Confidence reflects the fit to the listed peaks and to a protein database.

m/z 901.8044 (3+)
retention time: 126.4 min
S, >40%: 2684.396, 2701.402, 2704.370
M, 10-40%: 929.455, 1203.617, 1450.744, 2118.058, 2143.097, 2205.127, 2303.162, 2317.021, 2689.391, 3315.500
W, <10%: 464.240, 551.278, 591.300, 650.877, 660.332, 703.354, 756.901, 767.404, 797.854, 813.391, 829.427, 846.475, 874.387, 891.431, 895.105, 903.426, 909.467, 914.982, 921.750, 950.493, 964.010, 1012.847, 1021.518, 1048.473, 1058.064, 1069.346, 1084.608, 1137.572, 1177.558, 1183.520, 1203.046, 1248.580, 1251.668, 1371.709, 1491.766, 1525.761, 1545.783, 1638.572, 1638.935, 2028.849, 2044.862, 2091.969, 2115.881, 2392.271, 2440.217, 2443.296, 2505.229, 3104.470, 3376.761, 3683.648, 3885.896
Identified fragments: 1450.744 (y(13)+) | 929.455 (y(16)++ +PYF) | 2118.058 (y(18)+ +FI) | 2205.127 (y(19)+ +S) | 846.475 (b(8)+) | 2143.097 (b(19)+) | 891.431 (y(8)-NH3+)
Leading candidate: QGLTVSFIPYFKEEGVFTVTPDTK [60%]
Observed mass: 2702.391 Da

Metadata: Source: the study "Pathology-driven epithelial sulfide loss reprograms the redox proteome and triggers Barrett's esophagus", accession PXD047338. Sample: Homo sapiens. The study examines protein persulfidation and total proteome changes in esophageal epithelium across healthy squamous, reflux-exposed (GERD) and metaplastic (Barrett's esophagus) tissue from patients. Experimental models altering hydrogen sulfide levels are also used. The sample: material: esophageal biopsy. enzyme=trypsin. Instrument = timsTOF Pro 2.